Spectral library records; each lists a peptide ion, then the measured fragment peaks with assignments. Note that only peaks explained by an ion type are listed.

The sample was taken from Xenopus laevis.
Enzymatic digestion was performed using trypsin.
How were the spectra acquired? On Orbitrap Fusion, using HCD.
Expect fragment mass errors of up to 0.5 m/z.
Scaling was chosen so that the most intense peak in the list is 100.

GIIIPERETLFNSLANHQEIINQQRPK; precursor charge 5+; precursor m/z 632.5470
120.2, 14 "immonium F"
129.0, 34 "y1-H2O"
143.1, 100 "a2"
171.1, 43 "b2"
199.2, 64 "b4++"
227.1, 25 "y2-NH3"
284.1, 38 "b3"
494.3, 18 "b5"
528.4, 15 "y4"
563.4, 14 "y9++"
592.8, 16 "y15+++"
770.4, 53 "y6"
771.5, 25 "y6 13C"
788.6, 25 "y13++"
845.4, 21 "y14++"
883.6, 28 "y7"
888.7, 27 "y15++"
921.7, 89 "y23+++"
1019.5, 14 "y17++"
1125.7, 15 "y9"
How sure: 0.99

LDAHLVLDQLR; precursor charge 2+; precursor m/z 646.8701
175.1, 20 "y1"
229.1, 14 "b2"
409.1, 27 "a4"
416.2, 23 "y3"
437.2, 42 "b4"
438.1, 14 "b4 13C"
497.3, 48 "y8++"
522.3, 18 "a5"
531.3, 17 "y4"
533.3, 24 "y9++ or b5-NH3"
550.2, 25 "b5"
590.3, 17 "y10++"
644.3, 48 "y5"
649.3, 15 "b6"
743.4, 100 "y6"
744.5, 36 "y6 13C"
856.4, 87 "y7"
857.4, 50 "y7 13C"
877.5, 11 "b8"
993.6, 11 "y8"
1047.6, 18 "y9-NH3"
How sure: 0.99

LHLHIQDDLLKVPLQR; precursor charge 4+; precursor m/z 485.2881
175.1, 10 "y1"
251.1, 36 "b2"
257.2, 38 "y4++"
286.1, 9 "y2-NH3"
303.1, 11 "y2"
364.2, 15 "b3"
372.2, 7 "b6++"
416.1, 22 "y3"
501.2, 12 "b4"
513.3, 100 "y4"
514.3, 34 "y4 13C"
543.5, 10 "b9++"
609.2, 14 "y15+++"
612.3, 20 "y5"
613.4, 7 "y5 13C"
614.3, 10 "b5"
740.5, 9 "y6"
742.4, 6 "b6"
972.5, 19 "b8"
973.4, 14 "b8 13C"
1085.5, 16 "b9"
1086.5, 14 "b9 13C"
1198.7, 8 "b10"
How sure: 0.99

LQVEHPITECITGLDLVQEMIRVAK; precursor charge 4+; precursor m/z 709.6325
129.1, 36 "y1-H2O"
242.1, 66 "b2"
472.4, 36 "y12+++"
607.4, 34 "b5"
674.0, 41 "y18+++ or b12-H2O++"
787.1, 42 "y14++"
846.3, 56 "y7"
865.7, 85 "y23+++"
895.1, 44 "y16++"
974.6, 77 "y8"
975.5, 49 "y8 13C"
1073.6, 62 "y9"
1074.7, 41 "y9 13C"
1115.4, 100 "y20++"
How sure: 0.99

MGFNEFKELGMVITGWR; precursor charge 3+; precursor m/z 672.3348
159.1, 17 "immonium W"
175.2, 23 "y1"
336.2, 18 "b3"
418.2, 34 "y3"
519.3, 87 "y4"
520.3, 41 "y4 13C"
632.3, 100 "y5"
731.4, 39 "y6"
840.7, 19 "y14++"
919.4, 35 "y8"
1032.6, 32 "y9"
1096.6, 23 "b9"
How sure: 0.99